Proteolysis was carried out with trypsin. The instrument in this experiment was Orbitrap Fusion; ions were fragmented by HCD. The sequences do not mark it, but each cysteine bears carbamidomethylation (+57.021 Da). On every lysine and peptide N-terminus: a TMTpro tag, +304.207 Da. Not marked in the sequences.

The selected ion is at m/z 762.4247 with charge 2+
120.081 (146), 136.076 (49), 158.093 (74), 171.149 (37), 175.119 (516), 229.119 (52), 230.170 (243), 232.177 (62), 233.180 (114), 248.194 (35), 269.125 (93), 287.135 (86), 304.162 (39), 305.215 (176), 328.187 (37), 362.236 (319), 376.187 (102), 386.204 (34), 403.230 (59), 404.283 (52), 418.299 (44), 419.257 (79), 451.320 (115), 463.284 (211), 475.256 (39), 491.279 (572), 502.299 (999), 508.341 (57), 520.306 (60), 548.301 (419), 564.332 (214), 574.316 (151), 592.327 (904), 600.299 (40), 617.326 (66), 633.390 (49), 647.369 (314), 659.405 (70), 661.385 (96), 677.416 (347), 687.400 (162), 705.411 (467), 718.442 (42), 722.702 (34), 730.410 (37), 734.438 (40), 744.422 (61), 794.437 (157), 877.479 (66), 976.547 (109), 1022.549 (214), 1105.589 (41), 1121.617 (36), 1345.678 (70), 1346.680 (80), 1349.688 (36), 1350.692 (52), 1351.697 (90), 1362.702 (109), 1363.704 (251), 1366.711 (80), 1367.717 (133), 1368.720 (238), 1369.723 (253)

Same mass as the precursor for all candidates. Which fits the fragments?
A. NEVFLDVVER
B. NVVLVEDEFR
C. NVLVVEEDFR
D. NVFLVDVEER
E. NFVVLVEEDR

(A)

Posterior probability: 99%
Fragment assignments: y_1 = 175.119 | y_2 = 304.162 | y_3 = 403.230 | y_4 = 502.299 | y_5 = 617.326 | y_6 = 730.410 | y_7 = 877.479 | y_8 = 976.547 | y_9 = 1105.589 | b_1 = 419.257 | b_2 = 548.301 | b_3 = 647.369 | b_4 = 794.437 | b_6 = 1022.549 | b_7 = 1121.617 | y_1-NH3 = 158.093 | y_2-NH3 = 287.135 | y_3-NH3 = 386.204 | y_5-NH3 = 600.299 | a_2 = 520.306 | internal-LDV = 328.187 | internal-EVF = 376.187 | internal-VFLD = 475.256 | F immonium = 120.081 | cleaved tag = 305.215